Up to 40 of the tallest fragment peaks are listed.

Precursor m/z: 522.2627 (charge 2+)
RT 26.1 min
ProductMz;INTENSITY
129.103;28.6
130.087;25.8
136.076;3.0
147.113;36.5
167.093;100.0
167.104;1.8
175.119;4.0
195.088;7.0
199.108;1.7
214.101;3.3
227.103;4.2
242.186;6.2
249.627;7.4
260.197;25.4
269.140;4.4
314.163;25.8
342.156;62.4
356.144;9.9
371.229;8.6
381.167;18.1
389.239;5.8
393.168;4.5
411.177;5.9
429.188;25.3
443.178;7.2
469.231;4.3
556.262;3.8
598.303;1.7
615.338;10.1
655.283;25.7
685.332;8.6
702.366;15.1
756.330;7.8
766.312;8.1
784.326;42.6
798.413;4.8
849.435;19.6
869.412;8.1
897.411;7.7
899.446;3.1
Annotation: 129.103 is y1-H2O, 130.087 is y1-NH3, 147.113 is y1, 167.093 is a1, 195.088 is b1, 199.108 is int PE-CO, 227.103 is int PE, 242.186 is y2-H2O, 260.197 is y2, 314.163 is a2, 342.156 is b2, 356.144 is int PEE, 371.229 is y3-H2O, 389.239 is y3, 411.177 is b3-H2O, 429.188 is b3, 443.178 is int SPEE, 469.231 is int PEEL, 598.303 is y5-NH3, 615.338 is y5, 655.283 is b5, 702.366 is y6, 756.330 is a6, 766.312 is b6-H2O, 784.326 is b6, 849.435 is y7, 869.412 is a7, 897.411 is b7
Call: [Carbamidomethyl]-HFSPEELK
Match confidence: 65%
Other possibilities: H[Carbamidomethyl]FSPEELK, 20%
Neutral mass: 1042.511 Da

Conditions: The sample was prepared from Homo sapiens. The proteins were cleaved with trypsin. Run on Q Exactive, fragmented with HCD.